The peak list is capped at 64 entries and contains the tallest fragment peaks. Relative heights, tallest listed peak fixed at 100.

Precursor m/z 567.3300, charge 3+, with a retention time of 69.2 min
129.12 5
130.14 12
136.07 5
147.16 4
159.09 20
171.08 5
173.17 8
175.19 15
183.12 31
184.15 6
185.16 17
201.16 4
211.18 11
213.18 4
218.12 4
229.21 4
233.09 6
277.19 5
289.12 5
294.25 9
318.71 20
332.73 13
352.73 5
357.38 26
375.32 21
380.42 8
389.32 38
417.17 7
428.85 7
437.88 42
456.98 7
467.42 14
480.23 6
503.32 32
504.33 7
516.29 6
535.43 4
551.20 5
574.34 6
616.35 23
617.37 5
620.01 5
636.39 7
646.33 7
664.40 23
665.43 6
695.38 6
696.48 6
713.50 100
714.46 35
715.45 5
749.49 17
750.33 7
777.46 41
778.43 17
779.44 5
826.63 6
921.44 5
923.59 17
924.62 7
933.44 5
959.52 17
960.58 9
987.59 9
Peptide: HRPSWLPIPLGSIAR
Assignment confidence: 0.99
Competing matches: none close
Chemical formula: C79H126N24O18
Mass error: -0.0 ppm
Explained intensity: 64%
Cleavages seen: 8 of 14
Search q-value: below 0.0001
Source protein: Maltokinase (mak, A0R6D9)
Species: Mycolicibacterium smegmatis
Precursor neutral mass: 1698.968 Da
Stretches of unproven order: H1-R2, P3-W5, G11-A14
Ion assignments: y1 175.19 | y5 503.32 | y6 616.35 | y7 713.50 | y7++ 357.38 | y8 826.63 | y9 923.59 | b2 294.25 | b5 664.40 | b5++ 332.73 | b6 777.46 | b6++ 389.32 | b7++ 437.88 | b8 987.59 | y2-NH3 229.21 | y7-NH3 696.48 | b2-NH3 277.19 | b6-H2O++ 380.42 | a5 636.39 | a6 749.49 | W immonium 159.09 | y5 isotope 504.33 | y6 isotope 617.37 | b5 isotope 665.43 | y7 isotope 714.46 | b6 isotope 778.43 | y9 isotope 924.62

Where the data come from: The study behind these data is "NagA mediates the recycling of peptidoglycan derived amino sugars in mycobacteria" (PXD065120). The sample was sourced from Mycolicibacterium smegmatis. Recorded for this sample: material: whole cells; medium: Middlebrook 7H9; time: mid-exponential phase (OD600 0.8); genotype: wild type. Proteolytic enzyme: trypsin. The instrument was Orbitrap Fusion. Fragment m/z values are accurate only to about 0.5.